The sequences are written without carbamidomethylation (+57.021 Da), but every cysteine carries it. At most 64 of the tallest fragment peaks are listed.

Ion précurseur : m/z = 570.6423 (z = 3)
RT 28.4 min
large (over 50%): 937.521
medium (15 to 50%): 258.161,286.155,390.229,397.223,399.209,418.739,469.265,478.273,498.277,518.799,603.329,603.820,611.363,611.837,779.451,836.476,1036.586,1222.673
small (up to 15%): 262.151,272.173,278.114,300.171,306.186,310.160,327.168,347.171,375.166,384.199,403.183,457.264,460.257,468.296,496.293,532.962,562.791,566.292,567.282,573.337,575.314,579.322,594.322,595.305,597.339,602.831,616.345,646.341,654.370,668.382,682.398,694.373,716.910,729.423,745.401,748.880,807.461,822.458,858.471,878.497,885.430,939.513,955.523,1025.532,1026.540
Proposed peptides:
  GGYPIWVTGPALVHSR, 0.99
Elemental formula: C80H120N22O20 | Intensity explained: 79% | Observed mass: 1708.905 Da | Stretches of unproven order: G1-Y3, S15-R16
Annotated peaks: 258.161: internal WV-CO, 262.151: y2, 272.173: internal IW-CO, 278.114: b3, 286.155: internal WV, 300.171: internal IW, 306.186: y5^2+, 327.168: internal TGPA, 347.171: a4, 375.166: b4, 390.229: y7^2+, 397.223: internal PIW, 399.209: y3, 418.739: y8^2+, 460.257: y9-H2O^2+, 469.265: y9^2+, 478.273: y13^3+, 496.293: internal PIWV, 498.277: y4, 518.799: y10^2+, 597.339: internal PIWVT, 602.831: y11-H2O^2+, 603.329: y11-NH3^2+, 611.363: y5, 611.837: y11^2+, 668.382: y12^2+, 682.398: y6, 716.910: y13^2+, 779.451: y7, 836.476: y8, 937.521: y9, 1036.586: y10, 1222.673: y11
Likely also present: DFAIVDIGYK (2+, m/z 570.80): 595.305: y5, 694.373: y6, 807.461: y7, 878.497: y8

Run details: Taxon: Myxococcus xanthus. The sample: material: cells; treatment: biotin 100 µM and cephalexin 35 µg/ml; time: 4 h; medium: 1% CTT liquid medium; extract: streptavidin enrichment of biotinylated proteins, on-bead tryptic digest. The sample was digested using trypsin. Acquisition details: instrument Orbitrap Exploris 480, fragmentation HCD.